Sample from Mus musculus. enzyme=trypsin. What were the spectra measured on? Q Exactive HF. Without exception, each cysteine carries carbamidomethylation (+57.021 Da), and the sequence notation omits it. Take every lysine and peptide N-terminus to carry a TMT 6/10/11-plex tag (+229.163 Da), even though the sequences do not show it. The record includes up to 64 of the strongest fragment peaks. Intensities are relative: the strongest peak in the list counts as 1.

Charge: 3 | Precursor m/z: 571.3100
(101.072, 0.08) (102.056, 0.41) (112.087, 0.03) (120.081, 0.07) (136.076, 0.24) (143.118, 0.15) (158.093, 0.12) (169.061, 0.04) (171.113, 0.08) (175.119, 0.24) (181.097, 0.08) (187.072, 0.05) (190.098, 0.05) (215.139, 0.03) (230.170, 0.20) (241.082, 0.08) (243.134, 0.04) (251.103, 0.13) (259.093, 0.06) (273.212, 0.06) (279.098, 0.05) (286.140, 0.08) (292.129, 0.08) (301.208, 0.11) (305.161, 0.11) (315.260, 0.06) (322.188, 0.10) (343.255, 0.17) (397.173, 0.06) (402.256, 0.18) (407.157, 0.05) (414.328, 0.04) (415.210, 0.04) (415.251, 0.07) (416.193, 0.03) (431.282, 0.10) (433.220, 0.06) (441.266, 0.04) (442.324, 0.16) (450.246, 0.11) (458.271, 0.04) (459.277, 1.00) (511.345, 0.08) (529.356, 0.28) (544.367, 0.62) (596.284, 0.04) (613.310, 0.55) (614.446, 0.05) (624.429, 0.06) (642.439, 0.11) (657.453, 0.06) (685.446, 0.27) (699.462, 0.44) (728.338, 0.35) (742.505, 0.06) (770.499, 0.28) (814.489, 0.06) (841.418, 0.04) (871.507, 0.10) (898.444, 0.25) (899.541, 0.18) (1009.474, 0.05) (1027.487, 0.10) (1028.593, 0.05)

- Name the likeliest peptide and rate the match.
  ATGLIEGLDYQFR, 90%

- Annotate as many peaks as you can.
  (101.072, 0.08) [imm. Q] (102.056, 0.41) [imm. E] (112.087, 0.03) [imm. R-NH3] (120.081, 0.07) [imm. F] (136.076, 0.24) [imm. Y] (143.118, 0.15) [internal-GL-CO] (158.093, 0.12) [y(1)-NH3] (169.061, 0.04) [internal-EG-H2O] (171.113, 0.08) [internal-GL] (175.119, 0.24) [y(1)] (181.097, 0.08) [unassigned] (187.072, 0.05) [internal-EG] (190.098, 0.05) [unassigned] (215.139, 0.03) [internal-IE-CO] (230.170, 0.20) [tag ion] (241.082, 0.08) [unassigned] (243.134, 0.04) [internal-IE] (251.103, 0.13) [internal-DY-CO] (259.093, 0.06) [unassigned] (273.212, 0.06) [a(1)] (279.098, 0.05) [internal-DY] (286.140, 0.08) [internal-GLD] (292.129, 0.08) [internal-YQ] (301.208, 0.11) [b(1)] (305.161, 0.11) [y(2)-NH3] (315.260, 0.06) [unassigned] (322.188, 0.10) [y(2)] (343.255, 0.17) [unassigned] (397.173, 0.06) [unassigned] (402.256, 0.18) [b(2)] (407.157, 0.05) [internal-DYQ] (414.328, 0.04) [unassigned] (415.210, 0.04) [unassigned] (415.251, 0.07) [unassigned] (416.193, 0.03) [unassigned] (431.282, 0.10) [a(3)] (433.220, 0.06) [y(3)-NH3] (441.266, 0.04) [b(3)-H2O] (442.324, 0.16) [unassigned] (450.246, 0.11) [y(3)] (458.271, 0.04) [unassigned] (459.277, 1.00) [b(3)] (511.345, 0.08) [unassigned] (529.356, 0.28) [unassigned] (544.367, 0.62) [unassigned] (596.284, 0.04) [y(4)-NH3] (613.310, 0.55) [y(4)] (614.446, 0.05) [unassigned] (624.429, 0.06) [unassigned] (642.439, 0.11) [unassigned] (657.453, 0.06) [a(5)] (685.446, 0.27) [b(5)] (699.462, 0.44) [unassigned] (728.338, 0.35) [y(5)] (742.505, 0.06) [unassigned] (770.499, 0.28) [unassigned] (814.489, 0.06) [b(6)] (841.418, 0.04) [y(6)] (871.507, 0.10) [b(7)] (898.444, 0.25) [y(7)] (899.541, 0.18) [unassigned] (1009.474, 0.05) [y(8)-H2O] (1027.487, 0.10) [y(8)] (1028.593, 0.05) [unassigned]

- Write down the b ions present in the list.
  b1, b2, b3, b5, b6 and b7.

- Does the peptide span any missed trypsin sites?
  No missed sites.

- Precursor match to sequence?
  Against the calculated m/z of 571.3121, the error is -3.6 ppm.